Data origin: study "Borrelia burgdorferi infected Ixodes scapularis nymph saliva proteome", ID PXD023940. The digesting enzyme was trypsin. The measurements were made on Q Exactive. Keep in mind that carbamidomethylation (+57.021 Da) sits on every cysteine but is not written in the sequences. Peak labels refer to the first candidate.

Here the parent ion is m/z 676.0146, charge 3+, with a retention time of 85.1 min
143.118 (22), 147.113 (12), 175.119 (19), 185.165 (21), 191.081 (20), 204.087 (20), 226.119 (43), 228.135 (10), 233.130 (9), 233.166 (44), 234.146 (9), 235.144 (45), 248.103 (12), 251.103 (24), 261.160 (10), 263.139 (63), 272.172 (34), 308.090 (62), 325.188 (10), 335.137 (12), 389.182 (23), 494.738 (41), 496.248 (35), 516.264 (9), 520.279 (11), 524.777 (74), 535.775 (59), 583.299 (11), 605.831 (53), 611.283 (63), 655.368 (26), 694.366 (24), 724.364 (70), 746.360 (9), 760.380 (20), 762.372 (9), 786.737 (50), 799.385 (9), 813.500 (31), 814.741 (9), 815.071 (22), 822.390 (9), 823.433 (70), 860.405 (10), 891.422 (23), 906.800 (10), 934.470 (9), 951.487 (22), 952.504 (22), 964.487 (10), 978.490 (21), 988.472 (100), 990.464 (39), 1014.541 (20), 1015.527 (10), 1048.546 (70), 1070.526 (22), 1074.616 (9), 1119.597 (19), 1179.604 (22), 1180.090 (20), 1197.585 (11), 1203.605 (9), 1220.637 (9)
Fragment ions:
175.119	y1
496.248	y4
611.283	y5
724.364	y6
823.433	y7
951.487	y8
1048.546	y9
524.777	y9^2
1119.597	y10
1220.637	y11
228.135	b3
978.490	b11
1203.605	b13
934.470	y8-NH3
516.264	y9-NH3^2
143.118	a2
325.188	internal PQV
Rank 1: GLGYSASGLTAPQVLDSYAR
ID confidence: 99%
Modified residues: none | Precursor error: +2.6 ppm | Intensity explained: 31% | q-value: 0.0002